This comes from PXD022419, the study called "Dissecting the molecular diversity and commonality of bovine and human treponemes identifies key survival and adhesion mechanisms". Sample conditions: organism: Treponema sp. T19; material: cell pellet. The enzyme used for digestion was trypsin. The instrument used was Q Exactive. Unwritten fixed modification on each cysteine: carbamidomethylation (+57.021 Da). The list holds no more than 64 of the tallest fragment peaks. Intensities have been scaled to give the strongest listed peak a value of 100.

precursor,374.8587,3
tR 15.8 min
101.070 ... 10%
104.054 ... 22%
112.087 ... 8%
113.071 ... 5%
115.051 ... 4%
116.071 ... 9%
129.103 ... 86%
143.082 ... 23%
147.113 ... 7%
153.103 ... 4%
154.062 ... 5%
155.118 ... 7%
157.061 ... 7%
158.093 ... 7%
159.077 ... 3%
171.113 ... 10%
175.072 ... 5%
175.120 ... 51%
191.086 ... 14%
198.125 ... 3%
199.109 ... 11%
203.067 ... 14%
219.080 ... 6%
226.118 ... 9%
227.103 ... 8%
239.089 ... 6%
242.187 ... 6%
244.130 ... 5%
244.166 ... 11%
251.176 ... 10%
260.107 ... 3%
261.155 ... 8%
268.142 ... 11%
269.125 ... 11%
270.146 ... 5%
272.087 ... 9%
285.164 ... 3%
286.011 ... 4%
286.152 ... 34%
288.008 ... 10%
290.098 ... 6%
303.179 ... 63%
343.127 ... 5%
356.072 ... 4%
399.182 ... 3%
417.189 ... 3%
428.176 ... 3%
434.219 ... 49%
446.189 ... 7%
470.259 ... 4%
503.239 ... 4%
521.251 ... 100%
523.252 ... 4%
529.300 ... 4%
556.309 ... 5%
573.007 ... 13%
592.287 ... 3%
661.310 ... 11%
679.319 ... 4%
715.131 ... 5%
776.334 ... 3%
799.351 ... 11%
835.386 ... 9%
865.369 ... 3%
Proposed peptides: {"LKSDSASMQR": "95%"}
PTMs: none
Monoisotopic mass: 1121.5499 Da
Mass error: +3.9 ppm
Explained intensity: 55%
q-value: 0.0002
Protein match: CobQ/CobB/MinD/ParA nucleotide binding domain-containing protein (HMPREF9195_01538, A0AA87NQU1)
Residues: 180-189
Neutral mass: 1121.554 Da
Marked peaks:
101.070 ... 10% <imm. Q>
104.054 ... 22% <imm. M>
112.087 ... 8% <imm. R-17>
113.071 ... 5% <?>
115.051 ... 4% <?>
116.071 ... 9% <?>
129.103 ... 86% <?>
143.082 ... 23% <?>
147.113 ... 7% <?>
153.103 ... 4% <?>
154.062 ... 5% <?>
155.118 ... 7% <?>
157.061 ... 7% <?>
158.093 ... 7% <y1-17>
159.077 ... 3% <int. SA>
171.113 ... 10% <?>
175.072 ... 5% <int. SD-28>
175.120 ... 51% <y1>
191.086 ... 14% <int. SM-28>
198.125 ... 3% <?>
199.109 ... 11% <?>
203.067 ... 14% <int. SD>
219.080 ... 6% <int. SM>
226.118 ... 9% <?>
227.103 ... 8% <?>
239.089 ... 6% <?>
242.187 ... 6% <b2>
244.130 ... 5% <?>
244.166 ... 11% <?>
251.176 ... 10% <?>
260.107 ... 3% <int. MQ>
261.155 ... 8% <?>
268.142 ... 11% <?>
269.125 ... 11% <?>
270.146 ... 5% <?>
272.087 ... 9% <int. SDS-18>
285.164 ... 3% <?>
286.011 ... 4% <?>
286.152 ... 34% <y2-17>
288.008 ... 10% <?>
290.098 ... 6% <int. SDS>
303.179 ... 63% <y2>
343.127 ... 5% <?>
356.072 ... 4% <?>
399.182 ... 3% <?>
417.189 ... 3% <y3-17>
428.176 ... 3% <?>
434.219 ... 49% <y3>
446.189 ... 7% <?>
470.259 ... 4% <?>
503.239 ... 4% <y4-18>
521.251 ... 100% <y4>
523.252 ... 4% <?>
529.300 ... 4% <?>
556.309 ... 5% <?>
573.007 ... 13% <?>
592.287 ... 3% <y5>
661.310 ... 11% <y6-18>
679.319 ... 4% <y6>
715.131 ... 5% <?>
776.334 ... 3% <y7-18>
799.351 ... 11% <?>
835.386 ... 9% <?>
865.369 ... 3% <?>